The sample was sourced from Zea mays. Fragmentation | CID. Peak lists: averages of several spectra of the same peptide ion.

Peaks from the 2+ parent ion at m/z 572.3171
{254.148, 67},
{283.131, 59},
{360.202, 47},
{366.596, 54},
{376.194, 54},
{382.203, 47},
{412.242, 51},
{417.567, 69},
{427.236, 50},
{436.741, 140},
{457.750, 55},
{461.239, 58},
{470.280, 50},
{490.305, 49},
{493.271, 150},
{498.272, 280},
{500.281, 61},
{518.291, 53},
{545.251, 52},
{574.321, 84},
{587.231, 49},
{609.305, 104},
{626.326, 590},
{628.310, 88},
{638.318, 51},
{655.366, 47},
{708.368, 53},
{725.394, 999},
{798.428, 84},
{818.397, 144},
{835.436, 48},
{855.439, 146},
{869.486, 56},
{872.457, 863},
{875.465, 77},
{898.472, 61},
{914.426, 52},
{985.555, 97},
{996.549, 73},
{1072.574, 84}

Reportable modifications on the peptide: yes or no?
No, there is none to report.

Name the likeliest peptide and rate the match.
ASIFVQSHVR
How sure: firm

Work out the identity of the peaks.
254.15 is b3-18 | 436.74 is y7^2+ | 493.27 is y8^2+ | 498.27 is y4 | 500.28 is b5-18 | 518.29 is b5 | 609.31 is y5-17 | 626.33 is y5 | 708.37 is y6-17 | 725.39 is y6 | 855.44 is y7-17 | 872.46 is y7 | 985.56 is y8 | 1072.57 is y9

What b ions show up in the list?
b5.